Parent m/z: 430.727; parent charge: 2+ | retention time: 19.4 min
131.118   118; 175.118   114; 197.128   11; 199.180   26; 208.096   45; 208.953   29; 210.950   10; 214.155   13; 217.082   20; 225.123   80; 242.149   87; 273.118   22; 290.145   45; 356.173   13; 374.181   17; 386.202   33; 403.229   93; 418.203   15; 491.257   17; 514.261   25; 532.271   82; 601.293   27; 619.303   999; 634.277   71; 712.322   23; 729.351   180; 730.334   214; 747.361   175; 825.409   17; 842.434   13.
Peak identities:
175.118 y_1 +R
290.145 y_2 +D
403.229 y_3 +L
532.271 y_4 +E
619.303 y_5 +S
747.361 y_6 +Q
374.181 y_6(2+)
242.149 b_2 +LQ
273.118 y_2-NH3
386.202 y_3-NH3
514.261 y_4-H2O
601.293 y_5-H2O
729.351 y_6-H2O
730.334 y_6-NH3
225.123 b_2-NH3
214.155 a_2
217.082 SE internal
Top candidate: LQSELDR (high, 99%)
Molecular formula: C35H61N11O14; Intensity explained: 85%; Observed mass: 859.439 Da; Order not shown by the fragments: none

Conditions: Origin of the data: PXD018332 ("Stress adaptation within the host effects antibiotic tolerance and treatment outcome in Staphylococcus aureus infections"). Species: Staphylococcus aureus. Insoluble protein fraction digested with trypsin by microwave-assisted digestion (60°C, 30 min), dried, dissolved in 0.1% formic acid; nanoAcquity UPLC coupled to Q Exactive, HCD fragmentation. Sample conditions: extract: insoluble protein fraction, trypsin digest. Digestion: trypsin. Mass spectrometer used: Q Exactive.